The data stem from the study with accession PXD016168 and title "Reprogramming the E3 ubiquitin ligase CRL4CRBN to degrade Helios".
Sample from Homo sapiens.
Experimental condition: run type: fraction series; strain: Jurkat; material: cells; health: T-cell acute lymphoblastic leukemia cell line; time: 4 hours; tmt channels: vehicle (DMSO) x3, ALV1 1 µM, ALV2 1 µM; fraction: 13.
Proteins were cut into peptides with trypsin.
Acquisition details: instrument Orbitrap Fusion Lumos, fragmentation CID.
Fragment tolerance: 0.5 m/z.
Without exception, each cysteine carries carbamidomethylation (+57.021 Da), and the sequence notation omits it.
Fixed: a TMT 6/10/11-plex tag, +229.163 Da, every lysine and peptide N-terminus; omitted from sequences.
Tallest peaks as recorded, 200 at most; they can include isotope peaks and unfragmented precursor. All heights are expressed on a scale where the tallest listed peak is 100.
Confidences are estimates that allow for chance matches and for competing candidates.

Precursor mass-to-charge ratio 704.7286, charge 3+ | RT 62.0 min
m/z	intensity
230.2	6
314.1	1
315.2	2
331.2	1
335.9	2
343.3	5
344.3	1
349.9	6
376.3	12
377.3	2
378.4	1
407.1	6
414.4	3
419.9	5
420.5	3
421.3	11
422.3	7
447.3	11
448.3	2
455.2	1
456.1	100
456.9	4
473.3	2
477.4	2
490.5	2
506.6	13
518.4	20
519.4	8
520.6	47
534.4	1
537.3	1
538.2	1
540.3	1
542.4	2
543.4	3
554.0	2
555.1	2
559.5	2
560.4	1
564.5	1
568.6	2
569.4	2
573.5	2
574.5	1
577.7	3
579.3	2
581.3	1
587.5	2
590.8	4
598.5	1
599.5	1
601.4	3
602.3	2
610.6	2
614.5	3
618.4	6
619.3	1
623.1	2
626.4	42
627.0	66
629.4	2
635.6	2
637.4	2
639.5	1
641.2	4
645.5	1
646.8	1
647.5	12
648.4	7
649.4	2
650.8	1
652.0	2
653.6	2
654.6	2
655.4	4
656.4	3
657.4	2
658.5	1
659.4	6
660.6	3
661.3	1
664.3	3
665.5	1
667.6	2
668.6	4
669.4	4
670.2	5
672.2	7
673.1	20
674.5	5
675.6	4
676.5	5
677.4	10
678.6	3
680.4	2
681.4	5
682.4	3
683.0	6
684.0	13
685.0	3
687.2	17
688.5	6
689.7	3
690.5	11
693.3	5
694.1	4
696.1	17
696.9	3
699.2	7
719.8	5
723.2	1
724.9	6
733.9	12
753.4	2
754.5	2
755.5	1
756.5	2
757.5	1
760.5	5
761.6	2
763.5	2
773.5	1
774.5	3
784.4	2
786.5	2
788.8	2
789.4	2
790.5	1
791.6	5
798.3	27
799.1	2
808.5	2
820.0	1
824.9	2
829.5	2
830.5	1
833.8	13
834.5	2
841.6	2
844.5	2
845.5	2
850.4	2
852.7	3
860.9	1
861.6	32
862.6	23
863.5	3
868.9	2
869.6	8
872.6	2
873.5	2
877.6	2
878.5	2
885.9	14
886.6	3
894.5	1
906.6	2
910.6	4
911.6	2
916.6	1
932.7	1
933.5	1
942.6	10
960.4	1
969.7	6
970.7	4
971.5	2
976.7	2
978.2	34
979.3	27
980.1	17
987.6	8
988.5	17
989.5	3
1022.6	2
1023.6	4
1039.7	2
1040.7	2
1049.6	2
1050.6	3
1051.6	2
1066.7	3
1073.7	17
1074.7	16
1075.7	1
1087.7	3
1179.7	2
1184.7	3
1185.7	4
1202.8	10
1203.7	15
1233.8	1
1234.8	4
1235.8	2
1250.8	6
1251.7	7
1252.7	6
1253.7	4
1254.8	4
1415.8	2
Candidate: IAQRPDEPDTLEAAK (99%)
Mods: only the fixed ones; Theoretical neutral mass: 2111.1628 Da; Bonds covered: 12 of 14; Source protein: Nuclear pore complex protein Nup205 (NUP205, Q92621); Protein positions: 1431-1445; Protein's organism: Homo sapiens; Measured neutral mass: 2111.164 Da; Termini: one end was not made by the enzyme
Peak annotations:
456.1  b6^2
520.6  b7^2
626.4  b9^2
861.6  y6
798.3  b12^2
518.4  y3
1073.7  y8
885.9  y14^2
833.8  b13^2
647.5  y4
733.9  b11^2
376.3  y1
447.3  y2
1202.8  y9
519.4  y3 13C
1251.7  b9
659.4  y10^2
1252.7  b9 13C
343.3  b1
760.5  y5
910.6  b6
414.4  b2
448.3  y2 13C
542.4  b3
911.6  b6 13C
377.3  y1 13C
1039.7  b7
761.6  y5 13C
1040.7  b7 13C